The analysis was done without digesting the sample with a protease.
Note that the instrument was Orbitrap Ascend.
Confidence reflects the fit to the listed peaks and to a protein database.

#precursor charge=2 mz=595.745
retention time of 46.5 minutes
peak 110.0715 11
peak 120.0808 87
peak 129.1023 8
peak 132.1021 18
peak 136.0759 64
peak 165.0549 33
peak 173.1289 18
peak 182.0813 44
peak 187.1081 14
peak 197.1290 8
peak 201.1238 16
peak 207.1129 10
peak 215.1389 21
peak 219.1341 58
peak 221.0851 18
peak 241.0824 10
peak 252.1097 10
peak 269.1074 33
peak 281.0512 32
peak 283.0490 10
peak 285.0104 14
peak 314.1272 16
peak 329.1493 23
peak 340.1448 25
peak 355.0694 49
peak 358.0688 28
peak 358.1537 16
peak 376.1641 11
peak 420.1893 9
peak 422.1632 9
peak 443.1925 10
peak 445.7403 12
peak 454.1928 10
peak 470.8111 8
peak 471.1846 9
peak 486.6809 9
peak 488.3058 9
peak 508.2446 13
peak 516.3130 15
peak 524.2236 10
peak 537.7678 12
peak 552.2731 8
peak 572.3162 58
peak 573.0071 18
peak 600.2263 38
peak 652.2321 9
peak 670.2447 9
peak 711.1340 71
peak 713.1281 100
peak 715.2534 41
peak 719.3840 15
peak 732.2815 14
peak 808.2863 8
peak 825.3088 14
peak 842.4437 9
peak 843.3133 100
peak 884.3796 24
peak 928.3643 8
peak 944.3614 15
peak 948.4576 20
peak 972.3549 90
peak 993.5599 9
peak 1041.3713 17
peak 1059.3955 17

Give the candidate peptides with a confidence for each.
MHAMEDQESL
Est. probability: 99%

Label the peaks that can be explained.
- b7, 843.3133
- b8, 972.3549
- y2, 219.1341
- b6, 715.2534
- b5, 600.2263
- b2, 269.1074
- b3, 340.1448
- y1, 132.1021
- b9-H2O, 1041.3713
- b9, 1059.3955
- y2-H2O, 201.1238
- a8, 944.3614
- b7-H2O, 825.3088
- Imm-H, 110.0715
- a4, 443.1925
- b7^2+, 422.1632
- b4, 471.1846
- b8^2+, 486.6809